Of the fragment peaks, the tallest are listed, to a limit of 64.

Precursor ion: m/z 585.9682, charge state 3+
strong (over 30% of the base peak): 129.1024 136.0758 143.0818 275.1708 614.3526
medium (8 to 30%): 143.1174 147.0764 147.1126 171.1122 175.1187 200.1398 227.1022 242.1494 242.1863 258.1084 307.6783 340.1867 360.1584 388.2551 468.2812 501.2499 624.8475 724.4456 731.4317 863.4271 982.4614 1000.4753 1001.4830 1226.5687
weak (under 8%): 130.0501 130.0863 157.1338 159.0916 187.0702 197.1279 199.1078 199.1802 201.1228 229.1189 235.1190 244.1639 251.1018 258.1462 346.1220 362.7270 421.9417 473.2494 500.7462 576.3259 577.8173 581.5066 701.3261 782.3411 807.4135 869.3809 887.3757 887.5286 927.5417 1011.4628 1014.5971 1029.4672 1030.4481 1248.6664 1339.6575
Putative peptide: AADYSPHSLSIPEIKQ, 0.99
Modifications: none
Molecular formula: C78H122N20O26
Calculated mass: 1754.8839 Da
Bond coverage: 11 of 15
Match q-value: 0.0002
Source protein: AIPR protein (Pden_2090, A1B3T8)
Location: 585-600
Taxon: Paracoccus denitrificans
Residues the ladder does not order: Y4-S5, L9-S10, P12-E13
Fragment assignments:
130.0501  y1-NH3
136.0758  immonium Y
143.0818  b2
147.0764  y1
258.1084  b3
258.1462  y2-NH3
275.1708  y2
307.6783  y5²⁺
340.1867  int(IPE)
388.2551  y3
468.2812  int(PEIK)
576.3259  y10²⁺
614.3526  y5
624.8475  y11²⁺
807.4135  y14²⁺
927.5417  y8
1011.4628  b10-H2O
1014.5971  y9
1029.4672  b10

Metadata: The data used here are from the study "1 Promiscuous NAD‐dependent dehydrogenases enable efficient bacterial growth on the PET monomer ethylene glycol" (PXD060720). The sample derives from Paracoccus denitrificans SD1. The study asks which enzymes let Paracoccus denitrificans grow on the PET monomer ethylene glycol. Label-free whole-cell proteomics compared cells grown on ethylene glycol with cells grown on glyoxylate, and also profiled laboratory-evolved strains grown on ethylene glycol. Sample details: material: cells. Digestion protease: trypsin. Note that the data were acquired on Orbitrap Exploris 480 with HCD fragmentation.